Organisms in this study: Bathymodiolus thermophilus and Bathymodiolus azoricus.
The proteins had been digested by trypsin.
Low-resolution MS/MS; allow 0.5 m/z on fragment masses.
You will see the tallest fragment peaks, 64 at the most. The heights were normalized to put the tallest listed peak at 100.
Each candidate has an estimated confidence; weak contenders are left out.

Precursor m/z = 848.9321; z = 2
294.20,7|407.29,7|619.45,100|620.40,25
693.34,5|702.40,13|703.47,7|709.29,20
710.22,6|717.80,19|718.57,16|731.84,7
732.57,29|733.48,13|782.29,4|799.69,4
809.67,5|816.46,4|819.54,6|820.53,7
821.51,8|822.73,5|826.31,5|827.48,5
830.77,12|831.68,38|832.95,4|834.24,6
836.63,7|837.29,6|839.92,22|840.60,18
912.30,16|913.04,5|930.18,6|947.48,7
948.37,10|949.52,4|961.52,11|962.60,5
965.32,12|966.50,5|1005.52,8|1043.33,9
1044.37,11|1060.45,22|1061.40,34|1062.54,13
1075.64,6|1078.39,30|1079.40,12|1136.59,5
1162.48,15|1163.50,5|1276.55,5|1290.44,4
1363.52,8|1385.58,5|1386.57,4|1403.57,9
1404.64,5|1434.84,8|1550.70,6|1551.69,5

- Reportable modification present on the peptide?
  No.

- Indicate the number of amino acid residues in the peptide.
  Number of residues: 15.

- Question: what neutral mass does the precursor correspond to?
  (m/z − 1.00728) × 2 = 1695.850 Da.

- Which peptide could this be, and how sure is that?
  YVASNSNTQLPDIFK - confident

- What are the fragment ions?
  y2+ = 294.20, y3+ = 407.29, y5+ = 619.45, y5+ M+1 = 620.40, y13++ = 717.80, b8+ = 837.29, p-H2O++ = 839.92, p-NH3++ = 840.60, b9-NH3+ = 948.37, b9-NH3+ M+1 = 949.52, y8+ = 961.52, y8+ M+1 = 962.60, b9+ = 965.32, b9+ M+1 = 966.50, b10-H2O+ = 1060.45, b10-NH3+ = 1061.40, b10-NH3+ M+1 = 1062.54, b10+ = 1078.39, b10+ M+1 = 1079.40, y10+ = 1162.48, y10+ M+1 = 1163.50, y11+ = 1276.55, b12+ = 1290.44, y12+ = 1363.52, b13-H2O+ = 1385.58, b13+ = 1403.57, b13+ M+1 = 1404.64, b14+ = 1550.70, b14+ M+1 = 1551.69

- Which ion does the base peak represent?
  mz=619.45; ion=y5+; description=the last 5 residues (PDIFK), charge 1+

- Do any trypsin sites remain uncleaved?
  No site was missed.

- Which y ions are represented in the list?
  y2, y3, y5, y8, y10, y11, y12 and y13.